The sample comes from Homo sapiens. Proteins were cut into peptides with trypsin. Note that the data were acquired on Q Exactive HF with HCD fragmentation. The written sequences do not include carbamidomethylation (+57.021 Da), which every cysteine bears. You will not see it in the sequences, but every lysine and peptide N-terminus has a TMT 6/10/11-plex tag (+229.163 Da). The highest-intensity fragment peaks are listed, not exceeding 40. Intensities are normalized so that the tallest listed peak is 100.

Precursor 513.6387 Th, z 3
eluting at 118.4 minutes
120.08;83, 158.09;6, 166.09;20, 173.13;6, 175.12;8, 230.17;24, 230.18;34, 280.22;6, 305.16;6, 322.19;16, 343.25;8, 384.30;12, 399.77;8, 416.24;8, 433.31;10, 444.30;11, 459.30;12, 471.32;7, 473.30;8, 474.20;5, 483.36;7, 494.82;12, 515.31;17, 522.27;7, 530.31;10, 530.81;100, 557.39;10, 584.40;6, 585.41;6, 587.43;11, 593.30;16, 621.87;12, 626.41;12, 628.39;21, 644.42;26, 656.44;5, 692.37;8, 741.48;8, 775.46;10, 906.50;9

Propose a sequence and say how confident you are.
KPGGFDISLF, 0.98

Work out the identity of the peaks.
imm. F at 120.08 | y1 at 166.09 | cleaved tag at 230.17 | b4++ at 399.77 | b5++ at 473.30 | int PGGFD at 474.20 | b6++ at 530.81 | b1 at 587.43 | b8-H2O++ at 621.87

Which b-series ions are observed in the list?
b1, b4, b5 and b6.

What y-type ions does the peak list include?
y1.

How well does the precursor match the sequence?
Theoretical m/z = 513.6376, thus error = +2.1 ppm.

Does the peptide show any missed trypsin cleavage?
It has none.